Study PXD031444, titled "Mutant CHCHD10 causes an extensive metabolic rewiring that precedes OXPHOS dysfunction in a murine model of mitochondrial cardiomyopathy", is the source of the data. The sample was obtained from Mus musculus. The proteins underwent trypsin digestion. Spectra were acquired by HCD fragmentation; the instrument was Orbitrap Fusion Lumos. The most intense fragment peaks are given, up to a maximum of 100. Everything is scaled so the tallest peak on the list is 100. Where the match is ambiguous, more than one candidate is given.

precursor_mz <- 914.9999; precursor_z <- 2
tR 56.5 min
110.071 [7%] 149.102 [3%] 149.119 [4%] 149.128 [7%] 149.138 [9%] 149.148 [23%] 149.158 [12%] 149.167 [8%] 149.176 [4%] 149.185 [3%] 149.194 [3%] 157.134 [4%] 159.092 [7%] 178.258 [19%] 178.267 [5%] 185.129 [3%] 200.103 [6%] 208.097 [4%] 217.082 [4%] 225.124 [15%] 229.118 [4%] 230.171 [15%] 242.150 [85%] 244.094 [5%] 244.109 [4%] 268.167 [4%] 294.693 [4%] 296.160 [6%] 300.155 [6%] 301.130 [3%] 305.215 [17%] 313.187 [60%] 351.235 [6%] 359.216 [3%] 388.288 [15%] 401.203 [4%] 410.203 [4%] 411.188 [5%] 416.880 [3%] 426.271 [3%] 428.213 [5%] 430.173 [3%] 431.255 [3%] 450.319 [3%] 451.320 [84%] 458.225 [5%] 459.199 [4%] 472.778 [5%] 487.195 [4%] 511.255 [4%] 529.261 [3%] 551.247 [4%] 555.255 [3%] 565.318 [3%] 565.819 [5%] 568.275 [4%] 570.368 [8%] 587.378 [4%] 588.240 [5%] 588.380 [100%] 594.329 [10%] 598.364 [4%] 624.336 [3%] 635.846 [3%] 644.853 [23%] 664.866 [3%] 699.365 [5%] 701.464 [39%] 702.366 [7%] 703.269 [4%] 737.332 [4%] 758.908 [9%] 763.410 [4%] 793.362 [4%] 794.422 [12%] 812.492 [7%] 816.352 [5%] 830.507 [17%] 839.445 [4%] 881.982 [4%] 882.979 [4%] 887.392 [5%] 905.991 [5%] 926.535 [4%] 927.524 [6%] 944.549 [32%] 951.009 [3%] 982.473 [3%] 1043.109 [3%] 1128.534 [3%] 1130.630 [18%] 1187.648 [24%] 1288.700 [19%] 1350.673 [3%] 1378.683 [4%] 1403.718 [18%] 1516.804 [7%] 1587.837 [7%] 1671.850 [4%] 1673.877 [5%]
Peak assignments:
ion	m/z
y1	451.32
y2	588.38
y3	701.46
y4	830.51
y5	944.55
y6	1130.63
y6^2	565.82
y7	1187.65
y7^2	594.33
y8	1288.70
y8^2	644.85
y9	1403.72
y9^2	702.37
y10	1516.80
y10^2	758.91
y11	1587.84
y11^2	794.42
b2	242.15
b3	313.19
b4	426.27
b7	699.37
b10	1128.53
b12	1378.68
y2-18	570.37
y4-18	812.49
y5-18	926.54
y5-17	927.52
y8-18^2	635.85
b2-17	225.12
b3-17	296.16
b6-18	624.34
b9-17	982.47
a12	1350.67
precursor-18^2	905.99
internal AL-28	157.13
internal AL	185.13
internal QA	200.10
internal DT	217.08
internal LD	229.12
internal NE	244.09
internal GW	244.11
internal ALD	300.16
internal WN	301.13
internal ALDT	401.20
internal QALD	428.21
internal WNE	430.17
internal TGWN	459.20
internal GWNE	487.20
imm. H	110.07
imm. W	159.09
whole tag	305.22
Proposed peptide: LQALDTGWNELHK(tmtpro) (prob. 0.99)
Molecular formula: C76[13C]7H130N20[15N]2O24
Precursor error: +2.7 ppm
Explained intensity: 73%
Cleavages seen: 11 of 12
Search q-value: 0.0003
Protein's organism: Mus musculus
Order taken from the database: L1-Q2